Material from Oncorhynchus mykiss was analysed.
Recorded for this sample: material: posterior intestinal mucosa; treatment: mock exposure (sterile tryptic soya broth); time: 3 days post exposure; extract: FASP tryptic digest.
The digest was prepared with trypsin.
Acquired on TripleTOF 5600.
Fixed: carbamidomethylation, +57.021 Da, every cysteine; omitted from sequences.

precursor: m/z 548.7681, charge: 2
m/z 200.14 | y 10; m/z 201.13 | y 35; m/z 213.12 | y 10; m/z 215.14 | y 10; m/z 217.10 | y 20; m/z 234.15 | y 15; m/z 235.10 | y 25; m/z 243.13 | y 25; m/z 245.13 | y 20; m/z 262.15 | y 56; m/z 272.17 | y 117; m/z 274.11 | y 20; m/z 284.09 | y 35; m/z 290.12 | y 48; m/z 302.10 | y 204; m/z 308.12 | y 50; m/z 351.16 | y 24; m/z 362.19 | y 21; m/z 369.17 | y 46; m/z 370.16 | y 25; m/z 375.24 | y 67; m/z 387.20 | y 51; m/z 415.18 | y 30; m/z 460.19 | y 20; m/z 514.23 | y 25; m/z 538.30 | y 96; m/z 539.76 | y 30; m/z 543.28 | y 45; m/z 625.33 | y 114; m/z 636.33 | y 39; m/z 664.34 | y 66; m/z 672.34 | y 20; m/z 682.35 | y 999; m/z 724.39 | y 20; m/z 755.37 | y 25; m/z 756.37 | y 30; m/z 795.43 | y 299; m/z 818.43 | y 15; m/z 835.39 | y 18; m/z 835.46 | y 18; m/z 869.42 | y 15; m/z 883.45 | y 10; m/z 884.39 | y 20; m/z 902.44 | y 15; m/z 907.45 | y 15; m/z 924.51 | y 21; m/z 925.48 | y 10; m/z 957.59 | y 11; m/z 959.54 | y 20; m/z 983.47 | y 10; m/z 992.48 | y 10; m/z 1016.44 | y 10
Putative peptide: GDEIGSYISR, probability 0.99
Modified residues: none
Calculated monoisotopic mass: 1095.5197 Da
Explained intensity: 70%
Bonds covered: 6 of 9
Stretches of unproven order: G1-E3, S9-R10
Assignments: 243.13 [int(EI)], 262.15 [y2], 274.11 [a3], 284.09 [b3-H2O], 302.10 [b3], 308.12 [int(GSY)], 375.24 [y3], 415.18 [b4], 538.30 [y4], 539.76 [precursor-H2O^2+], 625.33 [y5], 664.34 [y6-H2O], 682.35 [y6], 795.43 [y7], 907.45 [y8-NH3]